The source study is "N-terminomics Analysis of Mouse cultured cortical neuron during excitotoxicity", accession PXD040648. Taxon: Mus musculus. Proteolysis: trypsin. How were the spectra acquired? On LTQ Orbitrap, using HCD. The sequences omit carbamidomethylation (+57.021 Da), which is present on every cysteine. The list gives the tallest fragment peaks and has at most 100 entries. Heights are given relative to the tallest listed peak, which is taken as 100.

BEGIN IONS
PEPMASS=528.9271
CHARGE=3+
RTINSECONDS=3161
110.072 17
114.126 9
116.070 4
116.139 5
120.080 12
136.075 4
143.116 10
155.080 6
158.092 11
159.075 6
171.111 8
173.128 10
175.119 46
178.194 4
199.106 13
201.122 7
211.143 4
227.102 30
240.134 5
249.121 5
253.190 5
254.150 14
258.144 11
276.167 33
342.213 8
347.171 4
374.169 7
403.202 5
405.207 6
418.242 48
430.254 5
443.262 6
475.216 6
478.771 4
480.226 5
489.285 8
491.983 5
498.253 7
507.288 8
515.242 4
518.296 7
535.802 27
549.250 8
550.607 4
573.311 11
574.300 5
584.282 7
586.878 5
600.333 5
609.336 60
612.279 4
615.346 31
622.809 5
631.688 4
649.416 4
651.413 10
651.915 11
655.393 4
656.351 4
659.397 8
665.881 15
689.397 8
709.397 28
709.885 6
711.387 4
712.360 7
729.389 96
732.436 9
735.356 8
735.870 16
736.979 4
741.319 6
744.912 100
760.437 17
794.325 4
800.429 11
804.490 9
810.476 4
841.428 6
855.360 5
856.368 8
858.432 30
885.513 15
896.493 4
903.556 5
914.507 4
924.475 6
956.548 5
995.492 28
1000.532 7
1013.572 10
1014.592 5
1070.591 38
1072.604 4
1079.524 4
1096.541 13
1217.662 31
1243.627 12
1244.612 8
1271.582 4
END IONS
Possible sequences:
#1 (me2)-SPEFTHENPLETR (confidence 90%)
Modifications: dimethylation on the N-terminus
Precursor error: +0.9 ppm
Matched intensity: 30%
Protein match: Sodium/potassium-transporting ATPase subunit alpha-2 (Atp1a2, Q6PIE5)
Location: 226-238
Annotated peaks:
y1	175.119
y2	276.167
y3	405.207
y4	518.296
y5	615.346
y6	729.389
y7	858.432
y8	995.492
y8^2	498.253
y9	1096.541
y12^2	735.356
b1	116.070
y1-17	158.092
y6-17	712.360
internal PEF	374.169
internal PEFT	475.216
internal PEFTH	612.279
internal PEFTHE	741.319
immonium H	110.072
immonium F	120.080